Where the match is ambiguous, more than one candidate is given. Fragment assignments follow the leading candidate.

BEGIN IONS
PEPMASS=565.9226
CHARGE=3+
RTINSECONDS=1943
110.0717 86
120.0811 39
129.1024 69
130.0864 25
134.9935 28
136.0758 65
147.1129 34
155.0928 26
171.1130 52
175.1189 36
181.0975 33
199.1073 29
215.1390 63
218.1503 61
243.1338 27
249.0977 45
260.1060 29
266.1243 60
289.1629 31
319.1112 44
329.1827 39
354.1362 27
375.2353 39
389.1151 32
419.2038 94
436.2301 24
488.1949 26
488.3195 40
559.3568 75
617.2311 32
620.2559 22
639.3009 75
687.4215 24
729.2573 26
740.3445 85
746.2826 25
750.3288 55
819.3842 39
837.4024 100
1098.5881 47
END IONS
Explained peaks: 129.1024 y1-H2O, 130.0864 y1-NH3, 136.0758 immonium Y, 147.1129 y1, 171.1130 internal-PT-CO, 181.0975 internal-PT-H2O, 199.1073 internal-PT, 215.1390 internal-EL-CO, 218.1503 y2, 243.1338 internal-EL, 260.1060 b2, 329.1827 y3-H2O, 419.2038 y7(2+), 488.1949 b4, 617.2311 b5, 620.2559 internal-PTYEE, 639.3009 y5, 729.2573 b6-NH3, 740.3445 y6, 746.2826 b6, 819.3842 y7-H2O, 837.4024 y7
Matches:
1. MQNNEELPTYEEAK	very strong
Mods: none
Precursor error: +0.1 ppm
Bonds covered: 9 of 13
Source protein: Angiomotin (AMOT, Q4VCS5)
Protein's organism: Homo sapiens
Neutral mass: 1694.746 Da
Order not shown by the fragments: M1-Q2, Y10-E12

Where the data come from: The origin of the sample is Homo sapiens. The protease here was trypsin. Fragmentation technique: HCD.